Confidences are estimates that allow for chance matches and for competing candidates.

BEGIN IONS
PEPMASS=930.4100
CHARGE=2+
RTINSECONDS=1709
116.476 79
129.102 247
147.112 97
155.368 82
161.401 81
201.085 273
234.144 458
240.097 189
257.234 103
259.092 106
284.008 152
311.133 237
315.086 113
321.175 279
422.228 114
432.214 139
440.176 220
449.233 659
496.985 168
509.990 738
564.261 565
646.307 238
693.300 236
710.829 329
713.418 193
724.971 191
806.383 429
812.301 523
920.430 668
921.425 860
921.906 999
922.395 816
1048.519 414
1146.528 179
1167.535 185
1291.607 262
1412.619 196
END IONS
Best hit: (pyro)-QQAEENEKNLEDQSSK
Reliability: 0.99
Next best: none
Modifications: cyclisation to pyroglutamate on the N-terminus
Molecular formula: C74H118N22O34
Matched intensity: 70%
Backbone bonds with an ion: 13 of 15
Protein match: Raftlin (RFTN1, Q14699)
Protein positions: 472-487
Stretches of unproven order: Q1-Q2, N6-E7
Assigned peaks: 147.112 (y1), 234.144 (y2), 321.175 (y3), 449.233 (y4), 564.261 (y5), 693.300 (y6), 806.383 (y7), 920.430 (y8), 1048.519 (y9), 1291.607 (y11), 646.307 (y11(2+)), 710.829 (y12(2+)), 240.097 (b2), 311.133 (b3), 440.176 (b4), 812.301 (b7), 129.102 (y1-H2O), 922.395 (b8-H2O), 921.906 (precursor-NH3(2+)), 201.085 (internal AE), 259.092 (internal EE)

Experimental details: Origin (species): Homo sapiens. For digestion, trypsin was used. The fragments were produced by HCD.